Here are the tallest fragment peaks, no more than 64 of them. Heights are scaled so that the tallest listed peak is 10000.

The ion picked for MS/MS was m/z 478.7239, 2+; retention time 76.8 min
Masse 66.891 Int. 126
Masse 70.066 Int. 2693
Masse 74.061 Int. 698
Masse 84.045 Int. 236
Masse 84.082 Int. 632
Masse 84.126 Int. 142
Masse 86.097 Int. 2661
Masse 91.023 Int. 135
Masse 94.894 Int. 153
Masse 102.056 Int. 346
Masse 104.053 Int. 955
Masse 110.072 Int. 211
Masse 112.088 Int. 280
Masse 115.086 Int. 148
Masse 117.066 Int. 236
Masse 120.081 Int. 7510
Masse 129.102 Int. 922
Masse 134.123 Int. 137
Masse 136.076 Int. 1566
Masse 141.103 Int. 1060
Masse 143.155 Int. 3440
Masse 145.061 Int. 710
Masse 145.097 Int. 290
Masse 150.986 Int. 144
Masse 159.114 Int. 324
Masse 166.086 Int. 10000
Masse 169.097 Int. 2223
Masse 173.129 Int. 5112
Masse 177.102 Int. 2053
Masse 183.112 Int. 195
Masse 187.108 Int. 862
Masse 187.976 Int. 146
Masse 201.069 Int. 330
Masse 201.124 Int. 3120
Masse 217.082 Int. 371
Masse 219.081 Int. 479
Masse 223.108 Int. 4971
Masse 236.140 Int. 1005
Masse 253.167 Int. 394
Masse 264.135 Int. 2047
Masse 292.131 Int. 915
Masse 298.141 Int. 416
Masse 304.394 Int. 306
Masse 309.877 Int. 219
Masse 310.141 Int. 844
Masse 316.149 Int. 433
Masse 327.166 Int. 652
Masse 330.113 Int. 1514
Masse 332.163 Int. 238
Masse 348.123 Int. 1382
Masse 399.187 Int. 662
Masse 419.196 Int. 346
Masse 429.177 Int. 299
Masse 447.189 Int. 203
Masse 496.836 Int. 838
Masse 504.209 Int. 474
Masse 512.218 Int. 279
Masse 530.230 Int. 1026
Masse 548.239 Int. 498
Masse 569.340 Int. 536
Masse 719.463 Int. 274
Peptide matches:
1. TVMSEVSGF - secure, 99%
Modifications: none | Monoisotopic mass: 955.4321 Da | Precursor mass error: +1.2 ppm | Protein: Bystin (BYSL, Q13895) | Residues: 164-172 | Order not fixed by the main ion series: T1-V2
Peak labels:
Masse 66.891 Int. 126 [?]
Masse 70.066 Int. 2693 [?]
Masse 74.061 Int. 698 [a1]
Masse 84.045 Int. 236 [immonium E-18]
Masse 84.082 Int. 632 [?]
Masse 84.126 Int. 142 [?]
Masse 86.097 Int. 2661 [?]
Masse 91.023 Int. 135 [?]
Masse 94.894 Int. 153 [?]
Masse 102.056 Int. 346 [immonium E]
Masse 104.053 Int. 955 [immonium M]
Masse 110.072 Int. 211 [?]
Masse 112.088 Int. 280 [?]
Masse 115.086 Int. 148 [?]
Masse 117.066 Int. 236 [internal SG-28]
Masse 120.081 Int. 7510 [immonium F]
Masse 129.102 Int. 922 [?]
Masse 134.123 Int. 137 [?]
Masse 136.076 Int. 1566 [?]
Masse 141.103 Int. 1060 [?]
Masse 143.155 Int. 3440 [?]
Masse 145.061 Int. 710 [internal SG]
Masse 145.097 Int. 290 [?]
Masse 150.986 Int. 144 [?]
Masse 159.114 Int. 324 [internal VS-28]
Masse 166.086 Int. 10000 [y1]
Masse 169.097 Int. 2223 [internal VS-18]
Masse 173.129 Int. 5112 [a2]
Masse 177.102 Int. 2053 [?]
Masse 183.112 Int. 195 [b2-18]
Masse 187.108 Int. 862 [internal VS]
Masse 187.976 Int. 146 [?]
Masse 201.069 Int. 330 [internal MS-18]
Masse 201.124 Int. 3120 [b2]
Masse 217.082 Int. 371 [internal SE]
Masse 219.081 Int. 479 [internal MS]
Masse 223.108 Int. 4971 [y2]
Masse 236.140 Int. 1005 [?]
Masse 253.167 Int. 394 [?]
Masse 264.135 Int. 2047 [?]
Masse 292.131 Int. 915 [y3-18]
Masse 298.141 Int. 416 [internal SEV-18]
Masse 304.394 Int. 306 [?]
Masse 309.877 Int. 219 [?]
Masse 310.141 Int. 844 [y3]
Masse 316.149 Int. 433 [internal SEV]
Masse 327.166 Int. 652 [?]
Masse 330.113 Int. 1514 [internal MSE-18]
Masse 332.163 Int. 238 [b3]
Masse 348.123 Int. 1382 [internal MSE]
Masse 399.187 Int. 662 [?]
Masse 419.196 Int. 346 [b4]
Masse 429.177 Int. 299 [?]
Masse 447.189 Int. 203 [internal VMSE]
Masse 496.836 Int. 838 [?]
Masse 504.209 Int. 474 [?]
Masse 512.218 Int. 279 [?]
Masse 530.230 Int. 1026 [b5-18]
Masse 548.239 Int. 498 [b5]
Masse 569.340 Int. 536 [?]
Masse 719.463 Int. 274 [?]

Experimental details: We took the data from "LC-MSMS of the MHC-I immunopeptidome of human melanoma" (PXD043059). The sample is from Homo sapiens. Sample conditions: extract: MHC class I immunoprecipitated peptides. No protease step here; the peptides were measured undigested. Instrument = orbitrap.